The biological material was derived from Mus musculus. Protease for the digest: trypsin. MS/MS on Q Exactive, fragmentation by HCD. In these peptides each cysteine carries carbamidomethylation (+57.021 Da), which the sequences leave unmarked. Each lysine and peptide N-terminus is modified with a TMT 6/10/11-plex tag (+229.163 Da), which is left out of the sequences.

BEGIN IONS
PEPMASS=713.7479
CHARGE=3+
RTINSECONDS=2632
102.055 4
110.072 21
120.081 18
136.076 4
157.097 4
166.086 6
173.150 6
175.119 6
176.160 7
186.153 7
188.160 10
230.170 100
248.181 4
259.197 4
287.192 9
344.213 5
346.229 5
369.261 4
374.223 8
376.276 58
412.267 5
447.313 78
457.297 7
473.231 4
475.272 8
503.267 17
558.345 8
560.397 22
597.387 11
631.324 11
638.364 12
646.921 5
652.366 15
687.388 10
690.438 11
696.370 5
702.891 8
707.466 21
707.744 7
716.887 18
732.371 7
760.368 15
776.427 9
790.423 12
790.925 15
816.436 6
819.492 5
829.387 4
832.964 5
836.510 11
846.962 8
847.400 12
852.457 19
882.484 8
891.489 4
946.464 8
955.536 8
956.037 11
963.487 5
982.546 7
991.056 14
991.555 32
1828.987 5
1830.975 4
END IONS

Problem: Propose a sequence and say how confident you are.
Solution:
#1 GSEQESVKEFLAK	secure, 99%

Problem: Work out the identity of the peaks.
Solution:
imm(E): 102.055
imm(F): 120.081
cleaved tag: 230.170
a1+: 259.197
b1+: 287.192
a2+: 346.229
b2+: 374.223
y1+: 376.276
y2+: 447.313
a3+: 475.272
b3+: 503.267
y3+: 560.397
y6++: 597.387
b4+: 631.324
y7++: 646.921
b8++: 652.366
y8++: 690.438
y4+: 707.466
precursor-H2O+++: 707.744
b9++: 716.887
a5+: 732.371
b5+: 760.368
b10++: 790.423
b10++ isotope: 790.925
b6-H2O+: 829.387
y5+: 836.510
b11++: 846.962
b6+: 847.400
b12++: 882.484
b7+: 946.464

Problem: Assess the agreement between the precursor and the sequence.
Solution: Compared with the calculated m/z (713.7470), the error amounts to +1.3 ppm.

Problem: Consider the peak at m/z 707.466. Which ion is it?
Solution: The peak at m/z 707.466 is y4+: the last 4 residues (FLAK), charge 1+.

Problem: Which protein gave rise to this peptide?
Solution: cAMP-dependent protein kinase catalytic subunit alpha (Prkaca, P05132), residues 10 to 22.